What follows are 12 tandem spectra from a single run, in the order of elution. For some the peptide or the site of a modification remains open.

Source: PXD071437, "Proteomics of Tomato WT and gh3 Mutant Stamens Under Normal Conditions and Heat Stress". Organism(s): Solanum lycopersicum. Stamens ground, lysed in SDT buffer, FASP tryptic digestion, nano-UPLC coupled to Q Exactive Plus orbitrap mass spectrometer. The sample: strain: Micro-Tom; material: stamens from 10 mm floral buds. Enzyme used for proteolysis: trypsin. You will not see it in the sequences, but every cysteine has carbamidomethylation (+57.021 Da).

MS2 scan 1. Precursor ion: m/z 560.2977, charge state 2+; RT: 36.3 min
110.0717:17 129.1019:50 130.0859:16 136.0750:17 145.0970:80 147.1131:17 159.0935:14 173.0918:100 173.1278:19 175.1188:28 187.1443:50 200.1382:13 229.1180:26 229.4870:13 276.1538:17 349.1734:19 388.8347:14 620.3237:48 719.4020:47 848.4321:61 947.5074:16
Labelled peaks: no ion series assigned
Sequences that fit: not identified

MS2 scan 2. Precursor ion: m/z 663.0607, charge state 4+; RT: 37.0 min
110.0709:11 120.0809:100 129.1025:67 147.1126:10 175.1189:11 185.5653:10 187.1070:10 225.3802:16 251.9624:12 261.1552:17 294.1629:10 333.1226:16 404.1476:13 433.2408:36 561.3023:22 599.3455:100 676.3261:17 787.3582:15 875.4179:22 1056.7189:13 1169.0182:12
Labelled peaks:
y1 +K 147.1126
y2 +N 261.1552
y4 +AT 433.2408
y6 +GA 561.3023
y7 +D 676.3261
y9 +AQ 875.4179
y1-H2O 129.1025
y8-NH3 787.3582
Imm-H 110.0709
Imm-F 120.0809
Sequences that fit:
* FDKLM(+15.99)TPSNTNSDHAVAQDGAATNK (prob. 0.90)

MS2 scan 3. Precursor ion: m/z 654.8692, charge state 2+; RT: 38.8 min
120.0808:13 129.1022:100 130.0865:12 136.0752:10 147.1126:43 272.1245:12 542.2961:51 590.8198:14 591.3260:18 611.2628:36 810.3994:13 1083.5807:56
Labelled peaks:
y1 +K 147.1126
y10 1083.5807
y10++ 542.2961
y11++ +P 590.8198
y1-H2O 129.1022
y1-NH3 130.0865
Imm-Y 136.0752
y11++ isotope 591.3260
Sequences that fit:
* KPPPNPYPSAIK (prob. 0.90)

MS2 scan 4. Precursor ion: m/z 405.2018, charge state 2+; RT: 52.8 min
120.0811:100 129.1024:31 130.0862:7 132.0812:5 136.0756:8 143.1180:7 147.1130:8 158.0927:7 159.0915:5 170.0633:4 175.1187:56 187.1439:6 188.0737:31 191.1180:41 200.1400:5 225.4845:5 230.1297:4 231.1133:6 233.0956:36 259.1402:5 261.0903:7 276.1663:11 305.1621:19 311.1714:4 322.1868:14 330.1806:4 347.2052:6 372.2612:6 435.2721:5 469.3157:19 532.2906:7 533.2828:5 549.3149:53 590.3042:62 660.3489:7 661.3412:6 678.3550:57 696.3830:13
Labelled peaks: no ion series assigned
Sequences that fit: no reliable match

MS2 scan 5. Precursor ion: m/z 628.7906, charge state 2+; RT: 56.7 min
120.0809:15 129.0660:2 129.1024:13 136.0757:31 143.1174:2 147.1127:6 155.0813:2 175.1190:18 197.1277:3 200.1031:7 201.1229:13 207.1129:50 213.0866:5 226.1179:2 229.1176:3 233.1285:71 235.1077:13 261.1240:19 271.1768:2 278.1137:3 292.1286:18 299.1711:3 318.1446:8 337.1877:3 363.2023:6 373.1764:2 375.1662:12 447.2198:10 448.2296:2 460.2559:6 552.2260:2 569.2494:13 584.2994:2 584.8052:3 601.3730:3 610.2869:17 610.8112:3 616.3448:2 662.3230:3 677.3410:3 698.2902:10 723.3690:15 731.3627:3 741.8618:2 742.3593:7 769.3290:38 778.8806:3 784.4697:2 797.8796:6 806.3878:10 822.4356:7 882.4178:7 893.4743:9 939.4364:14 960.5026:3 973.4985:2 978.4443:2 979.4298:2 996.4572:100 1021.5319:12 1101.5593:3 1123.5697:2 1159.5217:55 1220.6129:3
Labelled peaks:
y1 +R 175.1190
y4 +CFS 569.2494
y5 +E 698.2902
y6 +A 769.3290
y7 +I 882.4178
y8 +G 939.4364
y9 +G 996.4572
y10 +Y 1159.5217
b2 +PY 261.1240
b3 +G 318.1446
b4 +G 375.1662
y4-NH3 552.2260
y9-H2O 978.4443
y9-NH3 979.4298
a2 233.1285
int(FS-CO) 207.1129
int(FS) 235.1077
int(YGG) 278.1137
int(GGIA) 299.1711
Imm-F 120.0809
Imm-Y 136.0757
Sequences that fit:
* PYGGIAECFSR (prob. 0.90)

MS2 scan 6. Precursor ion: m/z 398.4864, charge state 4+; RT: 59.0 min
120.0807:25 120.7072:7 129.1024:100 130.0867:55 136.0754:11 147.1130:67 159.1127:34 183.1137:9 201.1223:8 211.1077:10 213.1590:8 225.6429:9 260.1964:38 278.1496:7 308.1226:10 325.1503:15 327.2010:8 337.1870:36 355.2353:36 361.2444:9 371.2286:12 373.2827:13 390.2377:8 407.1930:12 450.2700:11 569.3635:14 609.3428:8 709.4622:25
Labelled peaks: no ion series assigned
Sequences that fit: unassigned

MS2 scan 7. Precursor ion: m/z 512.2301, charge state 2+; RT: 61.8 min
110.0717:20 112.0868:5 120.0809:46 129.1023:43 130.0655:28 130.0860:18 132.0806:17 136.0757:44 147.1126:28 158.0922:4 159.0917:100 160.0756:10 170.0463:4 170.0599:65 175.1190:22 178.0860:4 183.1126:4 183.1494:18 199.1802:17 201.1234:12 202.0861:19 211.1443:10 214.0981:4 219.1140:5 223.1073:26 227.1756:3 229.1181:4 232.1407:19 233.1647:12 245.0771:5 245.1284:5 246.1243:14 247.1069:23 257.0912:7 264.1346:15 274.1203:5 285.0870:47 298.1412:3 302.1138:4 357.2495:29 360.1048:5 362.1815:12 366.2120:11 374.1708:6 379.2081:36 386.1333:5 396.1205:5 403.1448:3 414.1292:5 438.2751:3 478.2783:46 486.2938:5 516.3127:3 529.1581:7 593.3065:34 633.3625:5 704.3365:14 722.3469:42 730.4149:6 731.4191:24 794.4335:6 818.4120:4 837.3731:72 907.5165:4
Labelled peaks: no ion series assigned
Sequences that fit: no peptide assigned

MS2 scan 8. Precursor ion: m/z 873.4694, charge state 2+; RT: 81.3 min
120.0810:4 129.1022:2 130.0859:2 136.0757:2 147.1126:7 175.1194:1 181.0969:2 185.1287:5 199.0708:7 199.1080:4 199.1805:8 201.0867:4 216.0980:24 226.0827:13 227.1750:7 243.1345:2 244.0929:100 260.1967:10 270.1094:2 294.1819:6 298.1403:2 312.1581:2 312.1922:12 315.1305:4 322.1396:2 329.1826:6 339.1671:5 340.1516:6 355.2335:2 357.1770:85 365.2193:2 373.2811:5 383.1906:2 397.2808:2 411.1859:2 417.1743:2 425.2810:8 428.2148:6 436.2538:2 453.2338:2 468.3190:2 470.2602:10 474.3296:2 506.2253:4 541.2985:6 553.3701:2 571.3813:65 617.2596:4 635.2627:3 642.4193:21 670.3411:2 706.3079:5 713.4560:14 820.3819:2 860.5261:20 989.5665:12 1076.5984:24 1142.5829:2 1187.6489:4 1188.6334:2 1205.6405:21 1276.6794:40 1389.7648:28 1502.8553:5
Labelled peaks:
y1 +K 147.1126
y11 1276.6794
y12 +L 1389.7648
y13 +I 1502.8553
b2 +(+42.01)-NS 244.0929
b3 +I 357.1770
b4 +L 470.2602
y1-H2O 129.1022
y1-NH3 130.0859
b2-H2O 226.0827
b3-H2O 339.1671
b3-NH3 340.1516
b4-NH3 453.2338
a2 216.0980
a3 329.1826
int(IL-CO) 199.1805
int(IL) 227.1750
Sequences that fit:
* (+42.01)-NSILNEQTLTDKLSK (prob. 0.60)

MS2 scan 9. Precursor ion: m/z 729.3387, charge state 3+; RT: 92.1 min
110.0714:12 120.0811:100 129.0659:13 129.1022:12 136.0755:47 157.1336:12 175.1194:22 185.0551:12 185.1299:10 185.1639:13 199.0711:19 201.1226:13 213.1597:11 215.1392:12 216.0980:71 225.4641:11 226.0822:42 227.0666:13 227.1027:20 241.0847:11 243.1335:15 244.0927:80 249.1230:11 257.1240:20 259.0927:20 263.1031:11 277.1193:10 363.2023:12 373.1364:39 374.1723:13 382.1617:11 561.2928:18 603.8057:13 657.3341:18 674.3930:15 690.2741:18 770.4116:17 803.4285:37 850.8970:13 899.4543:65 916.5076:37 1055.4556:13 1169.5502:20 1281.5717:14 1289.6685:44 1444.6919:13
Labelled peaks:
y5 690.2741
y8 +DHI 1055.4556
y11 +YLL 1444.6919
y14++ +AAN 850.8970
b2 +NE 244.0927
b3 +E 373.1364
y2-H2O 259.0927
b2-H2O 226.0822
b2-NH3 227.0666
a2 216.0980
int(LA-CO) 157.1336
int(LA) 185.1299
int(EL-CO) 215.1392
int(EL) 243.1335
int(EF-CO) 249.1230
int(AAN) 257.1240
int(EF) 277.1193
Imm-H 110.0714
Imm-F 120.0811
Imm-Y 136.0755
Sequences that fit:
* NEELAANYLLDHIHEFEE (prob. 0.90)

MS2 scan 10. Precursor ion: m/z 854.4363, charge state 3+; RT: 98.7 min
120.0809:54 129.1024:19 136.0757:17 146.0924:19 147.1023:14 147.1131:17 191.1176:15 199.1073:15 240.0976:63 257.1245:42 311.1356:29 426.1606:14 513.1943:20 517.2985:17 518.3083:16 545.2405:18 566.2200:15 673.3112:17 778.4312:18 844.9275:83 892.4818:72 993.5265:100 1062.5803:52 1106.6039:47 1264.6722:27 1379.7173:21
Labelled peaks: no ion series assigned
Sequences that fit: no peptide assigned

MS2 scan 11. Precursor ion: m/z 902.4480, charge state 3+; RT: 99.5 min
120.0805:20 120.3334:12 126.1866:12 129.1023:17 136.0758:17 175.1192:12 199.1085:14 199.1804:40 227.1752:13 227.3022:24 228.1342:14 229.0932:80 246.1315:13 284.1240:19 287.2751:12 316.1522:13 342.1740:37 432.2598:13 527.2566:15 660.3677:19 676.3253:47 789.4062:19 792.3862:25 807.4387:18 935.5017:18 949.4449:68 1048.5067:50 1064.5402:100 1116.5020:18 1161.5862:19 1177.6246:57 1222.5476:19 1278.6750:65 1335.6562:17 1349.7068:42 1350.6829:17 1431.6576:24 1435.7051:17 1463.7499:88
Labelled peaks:
y4++ 246.1315
y6 +GQ 676.3253
y7 +L 789.4062
y8 +C 949.4449
y9 +V 1048.5067
y10 +L 1161.5862
b10 1116.5020
b13 +LSD 1431.6576
y1-H2O 129.1023
int(LSD) 316.1522
Sequences that fit:
* EEALKESEAELSDLLVCLGQEQSK (prob. 0.90)

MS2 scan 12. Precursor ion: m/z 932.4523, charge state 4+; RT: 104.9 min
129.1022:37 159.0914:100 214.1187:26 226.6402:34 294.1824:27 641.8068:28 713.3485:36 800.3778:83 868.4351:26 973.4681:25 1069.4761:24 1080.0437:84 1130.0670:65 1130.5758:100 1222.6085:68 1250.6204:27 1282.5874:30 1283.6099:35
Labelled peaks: no ion series assigned
Sequences that fit: unassigned